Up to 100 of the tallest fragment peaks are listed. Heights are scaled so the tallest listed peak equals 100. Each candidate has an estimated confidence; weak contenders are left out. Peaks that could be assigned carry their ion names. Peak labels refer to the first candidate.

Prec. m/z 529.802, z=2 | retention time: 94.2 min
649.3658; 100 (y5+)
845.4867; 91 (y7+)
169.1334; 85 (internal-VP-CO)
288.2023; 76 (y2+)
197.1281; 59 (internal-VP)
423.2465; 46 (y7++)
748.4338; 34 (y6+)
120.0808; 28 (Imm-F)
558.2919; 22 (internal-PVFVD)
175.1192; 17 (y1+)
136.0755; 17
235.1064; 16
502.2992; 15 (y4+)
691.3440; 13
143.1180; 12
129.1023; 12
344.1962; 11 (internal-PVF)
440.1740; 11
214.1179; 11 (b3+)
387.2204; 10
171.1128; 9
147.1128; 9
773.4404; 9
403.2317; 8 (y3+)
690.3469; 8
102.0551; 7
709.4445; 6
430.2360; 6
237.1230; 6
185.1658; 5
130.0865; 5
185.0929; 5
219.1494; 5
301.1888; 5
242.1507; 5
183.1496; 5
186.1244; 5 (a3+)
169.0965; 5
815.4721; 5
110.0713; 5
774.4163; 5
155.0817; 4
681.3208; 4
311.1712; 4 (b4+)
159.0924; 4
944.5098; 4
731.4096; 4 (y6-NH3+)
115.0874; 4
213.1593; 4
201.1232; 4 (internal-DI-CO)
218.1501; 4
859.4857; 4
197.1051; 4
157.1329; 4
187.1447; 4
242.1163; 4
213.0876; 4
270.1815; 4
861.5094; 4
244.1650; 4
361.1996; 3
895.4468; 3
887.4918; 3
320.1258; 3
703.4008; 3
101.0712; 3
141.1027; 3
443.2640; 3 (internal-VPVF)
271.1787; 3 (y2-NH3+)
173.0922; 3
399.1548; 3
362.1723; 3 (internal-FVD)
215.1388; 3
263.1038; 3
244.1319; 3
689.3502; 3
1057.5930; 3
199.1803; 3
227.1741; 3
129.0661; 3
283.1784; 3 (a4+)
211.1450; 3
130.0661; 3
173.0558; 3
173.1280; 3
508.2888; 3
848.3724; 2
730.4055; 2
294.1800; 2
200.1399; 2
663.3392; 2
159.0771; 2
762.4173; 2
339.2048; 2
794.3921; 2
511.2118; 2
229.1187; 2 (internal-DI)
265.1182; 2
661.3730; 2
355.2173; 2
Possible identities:
1. GGVPVFVDIR [99%]
Mods: none | Elemental formula: C49H79N13O13 | Calculated mass: 1057.5920 Da | Share of listed intensity explained: 64% | Backbone bonds with an ion: 7 of 9 | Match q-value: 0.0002 | Precursor neutral mass: 1057.589 Da

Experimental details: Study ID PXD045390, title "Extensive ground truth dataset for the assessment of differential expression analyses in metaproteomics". Digestion protease: trypsin. The instrument was Orbitrap Exploris 480, and the fragmentation method was HCD.